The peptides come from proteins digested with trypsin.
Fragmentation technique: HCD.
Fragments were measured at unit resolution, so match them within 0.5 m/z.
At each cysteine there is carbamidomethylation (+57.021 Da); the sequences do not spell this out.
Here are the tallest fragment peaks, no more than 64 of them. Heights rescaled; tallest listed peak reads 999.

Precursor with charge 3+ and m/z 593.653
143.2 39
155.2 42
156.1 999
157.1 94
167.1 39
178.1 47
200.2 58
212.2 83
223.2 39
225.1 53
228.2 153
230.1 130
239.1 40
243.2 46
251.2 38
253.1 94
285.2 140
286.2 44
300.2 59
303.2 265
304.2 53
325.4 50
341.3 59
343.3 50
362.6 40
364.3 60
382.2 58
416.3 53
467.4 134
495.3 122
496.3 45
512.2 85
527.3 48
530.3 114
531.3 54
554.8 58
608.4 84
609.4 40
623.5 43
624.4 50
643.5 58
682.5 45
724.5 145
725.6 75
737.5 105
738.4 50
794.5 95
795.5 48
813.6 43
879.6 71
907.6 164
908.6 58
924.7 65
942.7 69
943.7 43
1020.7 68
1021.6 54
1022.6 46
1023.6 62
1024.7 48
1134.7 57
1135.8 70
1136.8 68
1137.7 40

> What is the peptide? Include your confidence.
TKLEDHLEGIINIFH
Match probability: 0.99

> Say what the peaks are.
156.1 y_1
303.2 y_2
416.3 y_3
530.3 y_4
643.5 y_5
813.6 y_7
942.7 y_8
230.1 b_2
343.3 b_3
724.5 b_6
1023.6 b_9
682.5 b_12^2+
285.2 y_2-H2O
212.2 b_2-H2O
325.4 b_3-H2O
512.2 b_9^2+ or y_4-H2O
531.3 y_4 13C
725.6 b_6 13C
943.7 y_8 13C
1024.7 b_9 13C

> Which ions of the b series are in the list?
b2, b3, b6, b9 and b12.